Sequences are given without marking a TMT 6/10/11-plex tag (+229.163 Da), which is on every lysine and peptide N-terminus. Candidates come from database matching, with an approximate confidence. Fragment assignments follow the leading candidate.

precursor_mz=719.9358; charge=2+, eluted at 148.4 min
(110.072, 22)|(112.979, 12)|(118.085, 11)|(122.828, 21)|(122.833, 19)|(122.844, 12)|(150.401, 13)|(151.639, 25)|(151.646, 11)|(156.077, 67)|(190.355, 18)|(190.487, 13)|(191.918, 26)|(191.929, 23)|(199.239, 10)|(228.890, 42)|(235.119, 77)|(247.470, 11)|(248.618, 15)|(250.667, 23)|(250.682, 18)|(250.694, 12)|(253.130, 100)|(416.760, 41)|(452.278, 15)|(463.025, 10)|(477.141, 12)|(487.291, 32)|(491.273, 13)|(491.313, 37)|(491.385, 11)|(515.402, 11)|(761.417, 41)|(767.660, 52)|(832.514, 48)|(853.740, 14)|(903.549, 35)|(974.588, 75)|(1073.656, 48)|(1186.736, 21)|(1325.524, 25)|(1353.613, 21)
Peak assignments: 110.072 [Imm-H], 156.077 [y1], 235.119 [y2-H2O], 253.130 [y2], 832.514 [b6], 903.549 [b7], 974.588 [b8], 1073.656 [b9], 1186.736 [b10]
Peptide: GVLYGIAAVLPH
Certainty: 99%
Other candidates: none
Modifications: only the fixed ones
Elemental formula: C66[13C]4H112N15[15N]O16
Precursor error: +1.6 ppm
Share of listed intensity explained: 42%
Bond coverage: 6 of 11
Measured neutral mass: 1437.857 Da
Stretches of unproven order: G1-I6

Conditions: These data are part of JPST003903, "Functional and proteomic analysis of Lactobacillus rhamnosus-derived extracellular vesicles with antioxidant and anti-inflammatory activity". Species sampled: Lacticaseibacillus rhamnosus. Experimental condition: strain: BS-Pro-8 (KCTC 15876BP); material: bacterial vesicles (extracellular vesicles and cell-derived vesicles, pooled); method: TMT 6-plex, nano-LC C18, Orbitrap Exploris 480; tmt channels: extracellular vesicles and cell-derived vesicles. Digest: trypsin. The peptide ions were fragmented by HCD.